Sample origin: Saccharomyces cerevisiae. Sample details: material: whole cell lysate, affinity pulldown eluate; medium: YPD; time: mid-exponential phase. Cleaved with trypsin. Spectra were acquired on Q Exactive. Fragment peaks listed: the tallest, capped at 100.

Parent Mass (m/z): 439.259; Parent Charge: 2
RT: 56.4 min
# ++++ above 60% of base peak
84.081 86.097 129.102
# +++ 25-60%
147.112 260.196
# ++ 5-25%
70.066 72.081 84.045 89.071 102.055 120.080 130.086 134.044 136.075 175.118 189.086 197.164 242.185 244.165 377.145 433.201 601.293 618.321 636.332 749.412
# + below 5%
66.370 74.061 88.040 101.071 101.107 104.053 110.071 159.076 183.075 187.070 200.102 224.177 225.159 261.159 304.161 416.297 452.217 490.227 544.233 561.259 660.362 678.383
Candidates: {"KIFNDLK": 0.95}
Modifications: none | Theoretical neutral mass: 876.5069 Da | Cleavages seen: 4 of 6 | Source protein: Farnesyl pyrophosphate synthase (ERG20, P08524) | Protein positions: 300-306
Interpreted peaks:
84.081	Imm-K-NH3
86.097	Imm-L/I
88.040	Imm-D
101.107	a1+
120.080	Imm-F
129.102	y1-H2O+
130.086	y1-NH3+
147.112	y1+
224.177	b2-H2O+
225.159	b2-NH3+
242.185	b2+
260.196	y2+
377.145	internal-FND
490.227	internal-IFND
601.293	b5-NH3+
618.321	b5+
636.332	y5+
749.412	y6+